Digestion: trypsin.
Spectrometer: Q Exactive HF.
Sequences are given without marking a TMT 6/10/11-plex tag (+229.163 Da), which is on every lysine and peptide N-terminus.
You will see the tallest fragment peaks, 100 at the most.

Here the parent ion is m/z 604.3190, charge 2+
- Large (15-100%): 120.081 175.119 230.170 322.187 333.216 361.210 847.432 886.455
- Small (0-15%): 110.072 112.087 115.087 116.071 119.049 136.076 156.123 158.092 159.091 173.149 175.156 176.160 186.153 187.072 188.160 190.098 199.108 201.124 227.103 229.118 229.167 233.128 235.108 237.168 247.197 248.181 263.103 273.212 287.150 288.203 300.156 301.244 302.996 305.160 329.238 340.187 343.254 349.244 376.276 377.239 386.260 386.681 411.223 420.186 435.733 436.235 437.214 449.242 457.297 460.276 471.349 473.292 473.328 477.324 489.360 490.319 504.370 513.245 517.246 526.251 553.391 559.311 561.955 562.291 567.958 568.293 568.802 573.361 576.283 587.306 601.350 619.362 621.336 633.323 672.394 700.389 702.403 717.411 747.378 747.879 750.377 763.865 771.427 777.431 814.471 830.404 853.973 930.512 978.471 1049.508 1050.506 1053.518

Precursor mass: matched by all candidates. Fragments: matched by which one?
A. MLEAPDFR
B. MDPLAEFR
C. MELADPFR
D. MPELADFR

Candidate D.

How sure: high
Annotated peaks: 112.087 imm(R-NH3), 120.081 imm(F), 158.092 y1-NH3, 175.119 y1, 187.072 internal-AD, 199.108 internal-PE-CO, 227.103 internal-PE, 230.170 cleaved tag, 235.108 internal-DF-CO, 263.103 internal-DF, 300.156 internal-LAD, 305.160 y2-NH3, 322.187 y2, 333.216 a1, 340.187 internal-PEL, 361.210 b1, 411.223 internal-PELA, 420.186 y3-NH3, 437.214 y3, 526.251 internal-PELAD, 559.311 a3, 587.306 b3, 621.336 y5, 672.394 a4, 700.389 b4, 750.377 y6, 771.427 b5, 830.404 y7-NH3, 847.432 y7, 886.455 b6